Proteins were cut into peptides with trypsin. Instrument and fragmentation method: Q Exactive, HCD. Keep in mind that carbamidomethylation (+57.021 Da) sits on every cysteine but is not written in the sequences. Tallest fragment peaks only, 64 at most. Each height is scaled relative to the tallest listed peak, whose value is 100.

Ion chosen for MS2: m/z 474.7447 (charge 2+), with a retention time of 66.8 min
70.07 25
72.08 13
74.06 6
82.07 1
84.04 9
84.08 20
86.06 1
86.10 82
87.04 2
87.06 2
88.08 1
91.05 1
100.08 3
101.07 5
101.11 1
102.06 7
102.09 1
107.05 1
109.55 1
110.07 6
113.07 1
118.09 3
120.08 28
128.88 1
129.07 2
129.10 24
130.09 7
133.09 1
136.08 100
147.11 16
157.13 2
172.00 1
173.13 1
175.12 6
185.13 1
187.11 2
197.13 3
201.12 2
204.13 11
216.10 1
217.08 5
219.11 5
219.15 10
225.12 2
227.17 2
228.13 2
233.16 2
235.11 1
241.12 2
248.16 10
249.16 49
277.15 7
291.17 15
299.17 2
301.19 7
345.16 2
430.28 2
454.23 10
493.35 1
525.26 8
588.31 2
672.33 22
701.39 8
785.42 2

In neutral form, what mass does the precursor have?
Result 947.475 Da; calc: (m/z − 1.00728) × 2.

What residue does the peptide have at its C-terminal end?
Lysine [K].

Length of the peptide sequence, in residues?
Peptide length = 8 residues.

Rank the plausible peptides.
YLFAYSGK (confidence 99%)

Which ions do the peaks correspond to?
136.08 immonium Y | 86.10 immonium L/I | 249.16 a2 | 120.08 immonium F | 129.10 y1-H2O | 672.33 y6 | 84.08 immonium K-NH3 | 147.11 y1 | 291.17 y3 | 204.13 y2 | 454.23 y4 | 525.26 y5 | 130.09 y1-NH3 | 277.15 b2 | 219.11 internal FA | 785.42 y7 | 187.11 y2-NH3 | 235.11 internal AY | 101.11 immonium K

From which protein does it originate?
Hematopoietic prostaglandin D synthase (HPGDS, H0YY59), residues 65 to 72.

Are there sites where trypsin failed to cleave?
None.